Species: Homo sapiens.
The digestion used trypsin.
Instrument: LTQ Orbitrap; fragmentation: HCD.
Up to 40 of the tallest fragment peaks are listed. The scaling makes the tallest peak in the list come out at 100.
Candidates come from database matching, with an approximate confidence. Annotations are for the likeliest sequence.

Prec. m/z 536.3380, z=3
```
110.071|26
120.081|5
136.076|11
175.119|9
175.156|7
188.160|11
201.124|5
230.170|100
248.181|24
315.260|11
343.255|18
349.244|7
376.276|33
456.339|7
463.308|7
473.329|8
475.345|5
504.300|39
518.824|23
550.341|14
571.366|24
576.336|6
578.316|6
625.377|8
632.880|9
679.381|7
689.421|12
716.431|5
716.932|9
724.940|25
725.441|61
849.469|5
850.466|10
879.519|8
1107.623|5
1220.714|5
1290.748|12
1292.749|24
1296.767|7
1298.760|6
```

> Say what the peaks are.
y1 +K[TMT6plex] = 376.276 | y2 +S = 463.308 | y3 +S = 550.341 | y4 +E = 679.381 | y5²⁺ +K[TMT6plex] = 518.824 | y6²⁺ +D = 576.336 | y7²⁺ +L = 632.880 | b1 +[TMT6plex]-L = 343.255 | b2 +L = 456.339 | b3 +D = 571.366 | a1 = 315.260 | whole tag = 230.170

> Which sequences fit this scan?
[TMT6plex]-LLDK[TMT6plex]ESSK[TMT6plex]
Certainty: 0.99

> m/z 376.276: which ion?
The ion observed at m/z 376.276 is y1. It represents the last residue (K), charge 1+.

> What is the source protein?
E3 ubiquitin-protein ligase RNF123 (RNF123, Q5XPI4), residues 297 to 304.

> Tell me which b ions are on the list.
b1, b2 and b3.

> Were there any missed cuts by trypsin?
1, namely after K4.